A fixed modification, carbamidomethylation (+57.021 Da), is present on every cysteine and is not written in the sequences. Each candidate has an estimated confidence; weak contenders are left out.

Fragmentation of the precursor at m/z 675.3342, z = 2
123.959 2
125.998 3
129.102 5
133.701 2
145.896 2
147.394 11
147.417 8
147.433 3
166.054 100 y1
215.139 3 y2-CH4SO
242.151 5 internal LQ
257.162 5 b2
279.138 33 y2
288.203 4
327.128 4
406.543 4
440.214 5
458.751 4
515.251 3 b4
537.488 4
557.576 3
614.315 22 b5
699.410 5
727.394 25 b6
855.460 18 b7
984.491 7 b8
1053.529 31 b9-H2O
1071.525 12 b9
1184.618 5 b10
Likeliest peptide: KQEEVLQESLM(ox)
Probability correct: 99%
Alternatives: none
Formula: C56H96N14O22S; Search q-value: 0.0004; Neutral mass: 1348.654 Da; Order taken from the database: K1-Q2

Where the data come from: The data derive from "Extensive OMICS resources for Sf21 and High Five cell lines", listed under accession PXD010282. Organisms in this study: Spodoptera frugiperda and Trichoplusia ni. Conditions of this sample: strain: High Five; material: cells; extract: tryptic peptides, high pH reversed-phase prefractionated; method: MaxQuant Andromeda peak list, HCD FTMS. Proteins were proteolysed with trypsin. Charge deconvolution was applied to those fragments whose charge was readable.